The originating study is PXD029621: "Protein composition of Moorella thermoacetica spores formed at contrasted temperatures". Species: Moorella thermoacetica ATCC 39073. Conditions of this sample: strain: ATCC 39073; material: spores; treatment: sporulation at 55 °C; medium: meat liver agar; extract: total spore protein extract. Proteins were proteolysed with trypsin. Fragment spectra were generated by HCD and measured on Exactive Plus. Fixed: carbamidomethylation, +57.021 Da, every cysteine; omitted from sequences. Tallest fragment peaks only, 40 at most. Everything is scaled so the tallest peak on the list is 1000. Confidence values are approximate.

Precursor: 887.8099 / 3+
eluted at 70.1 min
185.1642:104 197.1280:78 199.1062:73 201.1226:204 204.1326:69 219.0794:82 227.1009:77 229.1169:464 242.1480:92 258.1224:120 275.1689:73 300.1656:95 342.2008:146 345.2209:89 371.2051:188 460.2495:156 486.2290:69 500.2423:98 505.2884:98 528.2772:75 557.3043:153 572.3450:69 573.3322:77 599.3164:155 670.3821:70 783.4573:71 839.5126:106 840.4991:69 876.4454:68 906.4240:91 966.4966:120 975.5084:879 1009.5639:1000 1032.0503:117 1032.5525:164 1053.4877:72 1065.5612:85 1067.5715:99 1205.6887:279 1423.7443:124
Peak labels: 204.1326 y2; 275.1689 y3; 460.2495 y5; 573.3322 y6; 1065.5612 y10; 1423.7443 y13; 876.4454 y17++; 975.5084 y19++; 1032.0503 y20++; 1067.5715 y21++; 229.1169 b2; 342.2008 b3; 528.2772 b4; 599.3164 b5; 966.4966 y19-H2O++; 201.1226 a2; 199.1062 internal-PT; 258.1224 internal-WA; 371.2051 internal-IWA; 1032.5525 y20++ 13C
Ranking:
* VEIWAIPTGTGITEKDYTLLGQAGK (99%)
Modifications: none | Molecular formula: C121H193N29O38 | Neutral mass: 2660.408 Da | Residues the ladder does not order: V1-E2, P7-T8, G9-I12, T13-K15, D16-L19, G21-Q22, G24-K25
Looks chimeric with: SM(ox)DKDSILFAM(ox)ANPVPEILPDVAR/3 at m/z 887.78, with 345.2209 y3; 557.3043 y5; 670.3821 y6; 906.4240 b8; 1009.5639 y9; 1053.4877 b9; 1205.6887 y11